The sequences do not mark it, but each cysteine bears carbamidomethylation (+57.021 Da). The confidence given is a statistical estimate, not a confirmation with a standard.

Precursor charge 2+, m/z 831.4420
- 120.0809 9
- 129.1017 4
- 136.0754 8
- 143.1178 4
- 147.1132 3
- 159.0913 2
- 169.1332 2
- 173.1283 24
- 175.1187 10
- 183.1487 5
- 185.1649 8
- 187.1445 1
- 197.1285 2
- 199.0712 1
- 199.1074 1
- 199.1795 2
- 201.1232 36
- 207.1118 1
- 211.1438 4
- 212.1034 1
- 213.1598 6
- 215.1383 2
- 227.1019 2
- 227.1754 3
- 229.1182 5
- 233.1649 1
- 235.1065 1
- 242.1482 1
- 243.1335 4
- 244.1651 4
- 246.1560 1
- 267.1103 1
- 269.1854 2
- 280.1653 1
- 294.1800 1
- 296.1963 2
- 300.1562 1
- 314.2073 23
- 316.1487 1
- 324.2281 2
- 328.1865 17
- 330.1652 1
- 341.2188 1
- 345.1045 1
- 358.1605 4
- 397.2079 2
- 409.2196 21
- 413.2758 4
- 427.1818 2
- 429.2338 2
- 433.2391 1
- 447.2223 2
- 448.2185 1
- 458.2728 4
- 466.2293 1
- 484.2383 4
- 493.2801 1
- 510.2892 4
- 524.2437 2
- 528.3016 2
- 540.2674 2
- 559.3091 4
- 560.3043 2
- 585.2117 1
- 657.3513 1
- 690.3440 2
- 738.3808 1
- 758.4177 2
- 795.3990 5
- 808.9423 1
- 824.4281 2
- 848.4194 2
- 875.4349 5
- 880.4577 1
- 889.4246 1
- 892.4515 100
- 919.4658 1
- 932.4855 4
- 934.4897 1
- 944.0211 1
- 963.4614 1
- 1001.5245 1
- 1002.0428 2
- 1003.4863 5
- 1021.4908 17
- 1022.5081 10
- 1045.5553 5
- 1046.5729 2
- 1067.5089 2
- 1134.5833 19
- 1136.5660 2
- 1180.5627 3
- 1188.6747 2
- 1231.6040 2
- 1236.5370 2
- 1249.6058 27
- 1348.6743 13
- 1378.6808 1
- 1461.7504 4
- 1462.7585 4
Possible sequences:
1. SILVDLEPGTLDYAR (0.99)
Modified residues: none | Elemental formula: C74H120N18O25 | Theoretical neutral mass: 1660.8672 Da | Backbone bonds with an ion: 12 of 14 | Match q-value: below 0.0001 | Residues the ladder does not order: S1-I2, T10-L11
Peak identities:
| m/z | ion |
|---|---|
| 136.08 | Imm-Y |
| 173.13 | a2 |
| 175.12 | y1 |
| 185.16 | int. LV-CO |
| 187.14 | int. TL-CO |
| 197.13 | int. TL-H2O |
| 199.11 | int. EP-CO |
| 199.18 | int. IL-CO |
| 201.12 | b2 |
| 207.11 | int. YA-CO |
| 213.16 | int. LV |
| 215.14 | int. TL |
| 227.10 | int. EP |
| 227.18 | int. IL |
| 229.12 | int. DL |
| 235.11 | int. YA |
| 243.13 | int. LE |
| 246.16 | y2 |
| 296.20 | b3-H2O |
| 314.21 | b3 |
| 328.19 | int. LVD |
| 330.17 | int. TLD |
| 358.16 | int. DLE |
| 397.21 | int. LEPG |
| 409.22 | y3 |
| 413.28 | b4 |
| 484.24 | int. PGTLD |
| 510.29 | b5-H2O |
| 524.24 | y4 |
| 528.30 | b5 |
| 738.38 | y6 |
| 795.40 | y7 |
| 892.45 | y8 |
| 1003.49 | y9-H2O |
| 1021.49 | y9 |
| 1134.58 | y10 |
| 1231.60 | y11-H2O |
| 1249.61 | y11 |
| 1348.67 | y12 |
| 1461.75 | y13 |
| 1462.76 | y13 iso1 |

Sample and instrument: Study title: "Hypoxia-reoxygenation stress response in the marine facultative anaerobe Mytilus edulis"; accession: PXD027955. Source organism: Mytilus edulis. Digest: trypsin. Which instrument? Q Exactive.